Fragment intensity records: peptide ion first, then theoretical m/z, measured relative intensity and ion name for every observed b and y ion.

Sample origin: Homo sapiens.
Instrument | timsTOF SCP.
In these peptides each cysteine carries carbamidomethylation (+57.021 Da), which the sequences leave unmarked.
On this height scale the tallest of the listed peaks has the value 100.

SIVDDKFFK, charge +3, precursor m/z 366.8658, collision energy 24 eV
MZ = 294.181; ab = 92; annotation = y2 / MZ = 441.250; ab = 100; annotation = y3 /
MZ = 684.372; ab = 45; annotation = y5 / MZ = 799.398; ab = 79; annotation = y6 /
MZ = 898.467; ab = 82; annotation = y7

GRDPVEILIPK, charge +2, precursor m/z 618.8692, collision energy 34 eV
MZ = 244.166; ab = 100; annotation = y2 / MZ = 329.157; ab = 25; annotation = b3 /
MZ = 357.250; ab = 37; annotation = y3 / MZ = 470.334; ab = 29; annotation = y4 /
MZ = 525.278; ab = 16; annotation = b5 / MZ = 654.321; ab = 57; annotation = b6 /
MZ = 712.460; ab = 18; annotation = y6 / MZ = 767.405; ab = 29; annotation = b7 /
MZ = 880.489; ab = 27; annotation = b8 / MZ = 993.573; ab = 79; annotation = b9

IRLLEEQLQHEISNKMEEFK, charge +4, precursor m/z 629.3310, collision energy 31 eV
MZ = 294.181; ab = 6; annotation = y2 / MZ = 342.157; ab = 100; annotation = y5^2+ /
MZ = 377.727; ab = 50; annotation = b6^2+ / MZ = 423.224; ab = 75; annotation = y3 /
MZ = 441.756; ab = 28; annotation = b7^2+ / MZ = 496.361; ab = 26; annotation = b4 /
MZ = 506.742; ab = 49; annotation = y8^2+ / MZ = 552.266; ab = 36; annotation = y4 /
MZ = 563.284; ab = 50; annotation = y9^2+ / MZ = 625.403; ab = 54; annotation = b5 /
MZ = 627.805; ab = 79; annotation = y10^2+ / MZ = 630.857; ab = 45; annotation = b10^2+ /
MZ = 683.307; ab = 38; annotation = y5 / MZ = 695.378; ab = 61; annotation = b11^2+ /
MZ = 696.335; ab = 85; annotation = y11^2+ / MZ = 751.920; ab = 45; annotation = b12^2+ /
MZ = 754.446; ab = 40; annotation = b6 / MZ = 760.364; ab = 70; annotation = y12^2+ /
MZ = 795.436; ab = 54; annotation = b13^2+ / MZ = 811.402; ab = 61; annotation = y6 /
MZ = 852.457; ab = 27; annotation = b14^2+ / MZ = 882.504; ab = 42; annotation = b7 /
MZ = 916.505; ab = 50; annotation = b15^2+ / MZ = 925.445; ab = 40; annotation = y7 /
MZ = 945.457; ab = 54; annotation = y15^2+ / MZ = 995.588; ab = 28; annotation = b8 /
MZ = 1012.477; ab = 27; annotation = y8 / MZ = 1123.647; ab = 34; annotation = b9

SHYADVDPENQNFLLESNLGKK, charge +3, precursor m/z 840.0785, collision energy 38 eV
MZ = 225.098; ab = 32; annotation = b2 / MZ = 332.229; ab = 37; annotation = y3 /
MZ = 388.162; ab = 73; annotation = b3 / MZ = 394.664; ab = 37; annotation = b7^2+ /
MZ = 443.190; ab = 4; annotation = b8^2+ / MZ = 445.313; ab = 30; annotation = y4 /
MZ = 459.199; ab = 47; annotation = b4 / MZ = 501.303; ab = 52; annotation = y9^2+ /
MZ = 507.712; ab = 30; annotation = b9^2+ / MZ = 559.356; ab = 27; annotation = y5 /
MZ = 564.733; ab = 35; annotation = b10^2+ / MZ = 574.226; ab = 28; annotation = b5 /
MZ = 574.837; ab = 49; annotation = y10^2+ / MZ = 628.763; ab = 48; annotation = b11^2+ /
MZ = 631.859; ab = 65; annotation = y11^2+ / MZ = 646.388; ab = 46; annotation = y6 /
MZ = 673.294; ab = 22; annotation = b6 / MZ = 685.784; ab = 37; annotation = b12^2+ /
MZ = 695.888; ab = 35; annotation = y12^2+ / MZ = 752.910; ab = 37; annotation = y13^2+ /
MZ = 759.318; ab = 57; annotation = b13^2+ / MZ = 775.431; ab = 33; annotation = y7 /
MZ = 788.321; ab = 100; annotation = b7 / MZ = 815.860; ab = 24; annotation = b14^2+ /
MZ = 817.431; ab = 43; annotation = y14^2+ / MZ = 865.957; ab = 55; annotation = y15^2+ /
MZ = 872.402; ab = 31; annotation = b15^2+ / MZ = 888.515; ab = 26; annotation = y8 /
MZ = 923.471; ab = 35; annotation = y16^2+ / MZ = 973.005; ab = 10; annotation = y17^2+ /
MZ = 1001.599; ab = 18; annotation = y9 / MZ = 1014.416; ab = 26; annotation = b9 /
MZ = 1030.518; ab = 28; annotation = y18^2+ / MZ = 1037.461; ab = 26; annotation = b18^2+ /
MZ = 1066.037; ab = 25; annotation = y19^2+ / MZ = 1128.459; ab = 26; annotation = b10 /
MZ = 1147.569; ab = 8; annotation = y20^2+ / MZ = 1148.667; ab = 27; annotation = y10 /
MZ = 1262.710; ab = 31; annotation = y11

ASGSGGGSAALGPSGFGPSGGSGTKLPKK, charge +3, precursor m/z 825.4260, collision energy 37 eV
MZ = 360.151; ab = 100; annotation = b5 / MZ = 607.349; ab = 83; annotation = y13^2+ /
MZ = 632.263; ab = 48; annotation = b9 / MZ = 703.301; ab = 43; annotation = b10 /
MZ = 801.436; ab = 45; annotation = y17^2+ / MZ = 829.947; ab = 65; annotation = y18^2+ /
MZ = 886.489; ab = 80; annotation = y19^2+ / MZ = 922.007; ab = 80; annotation = y20^2+

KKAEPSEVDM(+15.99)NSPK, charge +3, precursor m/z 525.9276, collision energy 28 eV
MZ = 244.166; ab = 10; annotation = y2 / MZ = 321.184; ab = 25; annotation = b6^2+ /
MZ = 328.234; ab = 38; annotation = b3 / MZ = 331.198; ab = 60; annotation = y3 /
MZ = 354.155; ab = 34; annotation = y6^2+ / MZ = 385.706; ab = 61; annotation = b7^2+ /
MZ = 403.689; ab = 52; annotation = y7^2+ / MZ = 435.240; ab = 34; annotation = b8^2+ /
MZ = 445.241; ab = 53; annotation = y4 / MZ = 457.277; ab = 41; annotation = b4 /
MZ = 468.211; ab = 35; annotation = y8^2+ / MZ = 492.753; ab = 32; annotation = b9^2+ /
MZ = 554.330; ab = 38; annotation = b5 / MZ = 560.253; ab = 40; annotation = y10^2+ /
MZ = 566.271; ab = 42; annotation = b10^2+ / MZ = 592.276; ab = 38; annotation = y5 /
MZ = 623.293; ab = 59; annotation = b11^2+ / MZ = 641.362; ab = 26; annotation = b6 /
MZ = 666.809; ab = 18; annotation = b12^2+ / MZ = 707.303; ab = 100; annotation = y6 /
MZ = 770.404; ab = 47; annotation = b7 / MZ = 806.371; ab = 55; annotation = y7 /
MZ = 869.473; ab = 40; annotation = b8 / MZ = 935.414; ab = 30; annotation = y8 /
MZ = 1022.446; ab = 20; annotation = y9 / MZ = 1119.499; ab = 39; annotation = y10